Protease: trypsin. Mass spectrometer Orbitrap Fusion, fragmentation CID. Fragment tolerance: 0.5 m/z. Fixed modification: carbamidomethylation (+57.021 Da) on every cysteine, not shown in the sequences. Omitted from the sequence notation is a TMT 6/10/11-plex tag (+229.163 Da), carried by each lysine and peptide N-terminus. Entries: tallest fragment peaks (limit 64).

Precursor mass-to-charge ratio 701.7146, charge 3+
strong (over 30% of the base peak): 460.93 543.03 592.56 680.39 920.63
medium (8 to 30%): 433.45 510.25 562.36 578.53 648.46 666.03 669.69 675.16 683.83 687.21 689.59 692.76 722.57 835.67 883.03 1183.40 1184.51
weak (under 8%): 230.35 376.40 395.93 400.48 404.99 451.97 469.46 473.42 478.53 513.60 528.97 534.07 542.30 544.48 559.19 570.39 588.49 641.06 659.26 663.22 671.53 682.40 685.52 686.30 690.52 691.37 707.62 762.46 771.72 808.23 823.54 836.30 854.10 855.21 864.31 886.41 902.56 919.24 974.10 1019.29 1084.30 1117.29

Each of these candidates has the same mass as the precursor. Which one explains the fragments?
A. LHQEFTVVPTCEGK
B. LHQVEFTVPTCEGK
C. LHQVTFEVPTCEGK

Chosen: C (LHQVTFEVPTCEGK).

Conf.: confident
Fragment ions:
* 592.56 = b8++
* 920.63 = y6
* 543.03 = b7++
* 460.93 = y6++
* 722.57 = y4
* 433.45 = y2
* 510.25 = y7++
* 648.46 = y9++
* 689.59 = b4-H2O
* 562.36 = y3
* 836.30 = b12++
* 902.56 = y6-H2O
* 823.54 = y5
* 376.40 = y1
* 707.62 = b4
* 544.48 = y3-H2O
* 641.06 = b9++
* 478.53 = b6++
* 404.99 = b5++
* 771.72 = b11++